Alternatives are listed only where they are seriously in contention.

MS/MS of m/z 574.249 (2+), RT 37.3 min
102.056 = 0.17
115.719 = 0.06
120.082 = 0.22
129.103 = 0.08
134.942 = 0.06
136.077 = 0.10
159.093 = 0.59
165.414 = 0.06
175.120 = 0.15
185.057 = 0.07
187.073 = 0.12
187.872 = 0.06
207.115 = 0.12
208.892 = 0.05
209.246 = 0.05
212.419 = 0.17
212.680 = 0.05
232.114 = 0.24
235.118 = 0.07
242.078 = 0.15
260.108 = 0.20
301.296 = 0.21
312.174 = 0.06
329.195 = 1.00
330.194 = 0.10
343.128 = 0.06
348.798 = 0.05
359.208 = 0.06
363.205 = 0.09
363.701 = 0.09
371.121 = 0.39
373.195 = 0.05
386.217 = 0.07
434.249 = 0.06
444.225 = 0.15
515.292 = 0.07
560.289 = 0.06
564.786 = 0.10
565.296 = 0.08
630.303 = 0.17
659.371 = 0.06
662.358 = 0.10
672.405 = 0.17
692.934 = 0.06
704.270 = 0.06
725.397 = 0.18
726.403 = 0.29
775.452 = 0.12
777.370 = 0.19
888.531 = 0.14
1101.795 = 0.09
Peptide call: SN[Ammonia-loss]GEFWDPGR (prob. 0.70) or another sequence or form (prob. 0.30)
Fragment ions: y1 (175.120); y3 (329.195); y4 (444.225); y5 (630.303); y6 (777.370); b2 (185.057); b3 (242.078); b4 (371.121); b6 (704.270); a4 (343.128); GE internal (187.073); immonium E (102.056); immonium F (120.082); immonium W (159.093)

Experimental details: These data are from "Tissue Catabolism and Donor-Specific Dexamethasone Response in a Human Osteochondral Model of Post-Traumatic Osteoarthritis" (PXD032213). organism=Homo sapiens. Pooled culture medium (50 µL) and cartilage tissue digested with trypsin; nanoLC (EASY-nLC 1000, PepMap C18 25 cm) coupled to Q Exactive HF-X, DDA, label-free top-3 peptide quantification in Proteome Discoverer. Sample conditions: material: explant culture medium; clinical group: normal (Collins grade 0-1); treatment: mechanical injury + TNF-alpha/IL-6/sIL-6R; dose: 60% strain impact; 25 ng/mL TNF-alpha + 50 ng/mL IL-6 + 250 ng/mL sIL-6R; time: pooled medium days 3-21; medium: low-glucose phenol red-free DMEM. Cleaved with trypsin. Spectra were recorded on Q Exactive HF-X using HCD fragmentation.